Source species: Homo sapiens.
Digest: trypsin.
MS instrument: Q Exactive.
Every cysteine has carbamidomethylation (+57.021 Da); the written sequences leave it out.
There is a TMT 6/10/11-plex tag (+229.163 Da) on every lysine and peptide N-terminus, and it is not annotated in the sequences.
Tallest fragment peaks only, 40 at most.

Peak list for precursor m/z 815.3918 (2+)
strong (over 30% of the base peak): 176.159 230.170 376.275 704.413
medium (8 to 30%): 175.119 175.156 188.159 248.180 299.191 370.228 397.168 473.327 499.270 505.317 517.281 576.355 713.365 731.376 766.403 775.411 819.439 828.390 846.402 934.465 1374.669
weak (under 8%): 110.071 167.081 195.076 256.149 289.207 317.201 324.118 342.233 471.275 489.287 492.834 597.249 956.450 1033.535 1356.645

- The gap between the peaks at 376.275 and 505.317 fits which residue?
  A gap of 129.042 fits glutamate (E), residue mass 129.043.

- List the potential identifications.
  S(+79.97)AEVDDGAAEK (99%)

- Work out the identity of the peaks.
  230.17 [tag ion], 370.23 [b2-H3PO4], 376.28 [y1], 397.17 [b1], 499.27 [b3-H3PO4], 505.32 [y2], 576.36 [y3], 597.25 [b3], 704.41 [y5], 713.37 [b5-H3PO4], 766.40 [precursor-H3PO4++], 819.44 [y6], 828.39 [b6-H3PO4], 934.47 [y7], 956.45 [b8-H3PO4], 1033.54 [y8]

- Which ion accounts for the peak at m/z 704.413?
  The peak at m/z 704.413 comes from y5, that is, the last 5 residues (GAAEK), charge 1+.

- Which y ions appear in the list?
  y1, y2, y3, y5, y6, y7 and y8.